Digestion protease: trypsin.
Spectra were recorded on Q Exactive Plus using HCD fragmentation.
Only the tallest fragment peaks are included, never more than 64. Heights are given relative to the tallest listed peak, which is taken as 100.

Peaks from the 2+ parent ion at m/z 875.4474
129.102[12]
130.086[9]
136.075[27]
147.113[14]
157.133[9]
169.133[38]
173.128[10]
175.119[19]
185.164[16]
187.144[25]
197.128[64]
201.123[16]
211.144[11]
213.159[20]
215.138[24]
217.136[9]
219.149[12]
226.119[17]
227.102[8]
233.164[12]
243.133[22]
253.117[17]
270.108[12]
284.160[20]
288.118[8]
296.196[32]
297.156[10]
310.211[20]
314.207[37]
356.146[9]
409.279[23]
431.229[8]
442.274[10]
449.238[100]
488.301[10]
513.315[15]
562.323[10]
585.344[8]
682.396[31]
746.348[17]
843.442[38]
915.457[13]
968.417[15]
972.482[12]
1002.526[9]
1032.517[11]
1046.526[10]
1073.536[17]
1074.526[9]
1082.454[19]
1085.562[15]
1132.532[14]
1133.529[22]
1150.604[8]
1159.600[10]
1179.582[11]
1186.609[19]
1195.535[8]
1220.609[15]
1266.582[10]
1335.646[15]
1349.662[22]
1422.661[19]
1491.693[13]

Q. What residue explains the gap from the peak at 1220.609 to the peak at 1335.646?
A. The gap amounts to 115.037; the matching residue is aspartate (D) at residue mass 115.027.

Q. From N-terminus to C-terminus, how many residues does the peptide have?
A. It contains 15 residues.

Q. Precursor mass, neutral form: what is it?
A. 1748.880 Da, from (m/z − 1.00728) × 2.

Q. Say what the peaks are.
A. y1 +K 147.113 | y4 +LLD 488.301 | y7 +PEE 843.442 | y8 +E 972.482 | y9 +T 1073.536 | y10 +F 1220.609 | y11 +D 1335.646 | y12 +S 1422.661 | b2 +IT 215.138 | b10 1133.529 | y1-H2O 129.102 | y1-NH3 130.086 | b2-H2O 197.128 | b3-H2O 310.211 | a2 187.144 | int. EPE 356.146

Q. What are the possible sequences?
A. {"ITLSDFTEPEELLDK": 0.99}
Looks chimeric with: FIPGAALNSMTDMLDR/2 at m/z 876.42, with y1 175.119 | y8 968.417 | y9 1082.454 | y10 1195.535 | y11 1266.582 | y14 1491.693